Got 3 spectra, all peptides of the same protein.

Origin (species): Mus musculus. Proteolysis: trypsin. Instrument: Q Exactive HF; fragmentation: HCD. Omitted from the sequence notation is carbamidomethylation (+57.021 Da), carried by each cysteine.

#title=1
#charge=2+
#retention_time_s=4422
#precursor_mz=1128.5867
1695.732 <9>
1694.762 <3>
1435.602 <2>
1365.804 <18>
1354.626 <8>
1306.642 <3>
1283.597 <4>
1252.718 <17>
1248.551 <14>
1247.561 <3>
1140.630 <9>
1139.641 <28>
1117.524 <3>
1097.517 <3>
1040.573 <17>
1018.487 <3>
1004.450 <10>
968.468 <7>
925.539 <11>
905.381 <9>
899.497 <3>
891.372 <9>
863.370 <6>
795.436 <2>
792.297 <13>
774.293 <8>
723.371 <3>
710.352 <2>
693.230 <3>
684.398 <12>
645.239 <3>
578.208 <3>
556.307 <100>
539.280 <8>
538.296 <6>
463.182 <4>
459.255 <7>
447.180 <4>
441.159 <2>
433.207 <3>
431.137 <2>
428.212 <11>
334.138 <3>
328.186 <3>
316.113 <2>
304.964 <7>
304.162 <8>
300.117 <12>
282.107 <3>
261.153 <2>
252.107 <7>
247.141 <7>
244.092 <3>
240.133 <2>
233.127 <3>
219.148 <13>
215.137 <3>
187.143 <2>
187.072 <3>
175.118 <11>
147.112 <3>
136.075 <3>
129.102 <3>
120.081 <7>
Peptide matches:
* VFGEEDDVLIVDLQKPPTNK | high
Peaks accounted for:
120.081 → immonium F
129.102 → y1-H2O
147.112 → y1
187.072 → int GE
219.148 → a2
247.141 → b2
261.153 → y2
304.162 → b3
316.113 → int GEE
328.186 → int DVL
334.138 → int FGE
431.137 → int GEED
433.207 → b4
459.255 → y4
463.182 → int FGEE
538.296 → y5-H2O
539.280 → y5-NH3
556.307 → y5
684.398 → y6
774.293 → b7-H2O
792.297 → b7
795.436 → y7-NH3
863.370 → a8
891.372 → b8
925.539 → y8
1004.450 → b9
1040.573 → y9
1117.524 → b10
1139.641 → y10
1252.718 → y11
1365.804 → y12

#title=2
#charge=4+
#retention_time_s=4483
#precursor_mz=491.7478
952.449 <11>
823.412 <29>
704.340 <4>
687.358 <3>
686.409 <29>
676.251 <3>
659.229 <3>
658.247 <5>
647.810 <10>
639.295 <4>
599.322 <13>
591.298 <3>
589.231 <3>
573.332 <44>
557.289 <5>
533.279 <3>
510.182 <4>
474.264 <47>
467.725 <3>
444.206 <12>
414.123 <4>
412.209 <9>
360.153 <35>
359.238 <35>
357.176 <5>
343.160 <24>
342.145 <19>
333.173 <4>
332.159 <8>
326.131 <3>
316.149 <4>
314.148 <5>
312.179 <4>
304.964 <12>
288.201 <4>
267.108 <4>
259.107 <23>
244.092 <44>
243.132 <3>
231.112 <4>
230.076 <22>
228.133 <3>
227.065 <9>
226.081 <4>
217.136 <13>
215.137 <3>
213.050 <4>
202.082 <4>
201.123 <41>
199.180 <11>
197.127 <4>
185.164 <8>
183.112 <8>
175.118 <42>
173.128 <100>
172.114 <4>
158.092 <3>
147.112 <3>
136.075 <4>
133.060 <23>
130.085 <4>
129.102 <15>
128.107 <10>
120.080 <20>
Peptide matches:
* TVDQLINDLEHSSSIHR | high
Peaks accounted for:
158.092 → y1-NH3
173.128 → a2
175.118 → y1
183.112 → b2-H2O
201.123 → b2
312.179 → y2
316.149 → b3
343.160 → int VDQ
357.176 → int DQL
412.209 → y7++
444.206 → b4
467.725 → y8-H2O++
533.279 → y9++
557.289 → b5
599.322 → y5
639.295 → y11-NH3++
647.810 → y11++
704.340 → y12++
823.412 → y7
952.449 → y8

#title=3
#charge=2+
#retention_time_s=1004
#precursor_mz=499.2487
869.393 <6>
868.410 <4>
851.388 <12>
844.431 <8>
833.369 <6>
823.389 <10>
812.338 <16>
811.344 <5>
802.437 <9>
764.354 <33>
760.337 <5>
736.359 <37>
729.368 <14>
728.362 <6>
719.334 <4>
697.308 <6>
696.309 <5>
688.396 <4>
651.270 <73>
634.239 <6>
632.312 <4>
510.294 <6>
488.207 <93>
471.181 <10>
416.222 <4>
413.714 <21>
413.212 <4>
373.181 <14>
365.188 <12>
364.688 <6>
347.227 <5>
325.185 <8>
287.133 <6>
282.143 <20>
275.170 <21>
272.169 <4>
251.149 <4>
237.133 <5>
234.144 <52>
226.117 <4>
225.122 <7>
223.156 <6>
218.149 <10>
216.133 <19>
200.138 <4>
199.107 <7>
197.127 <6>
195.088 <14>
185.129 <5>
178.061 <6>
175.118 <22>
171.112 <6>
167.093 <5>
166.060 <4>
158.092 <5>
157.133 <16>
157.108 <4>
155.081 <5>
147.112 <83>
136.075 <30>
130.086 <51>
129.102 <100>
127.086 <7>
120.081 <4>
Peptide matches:
* RTDDYLSK | high
Peaks accounted for:
129.102 → y1-H2O
130.086 → y1-NH3
136.075 → immonium Y
147.112 → y1
216.133 → y2-H2O
234.144 → y2
347.227 → y3
373.181 → b3
471.181 → b4-NH3
488.207 → b4
510.294 → y4
634.239 → b5-NH3
651.270 → b5
736.359 → a6
764.354 → b6
823.389 → a7
833.369 → b7-H2O
851.388 → b7

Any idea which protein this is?
RING finger protein 17 (Rnf17, Q99MV7).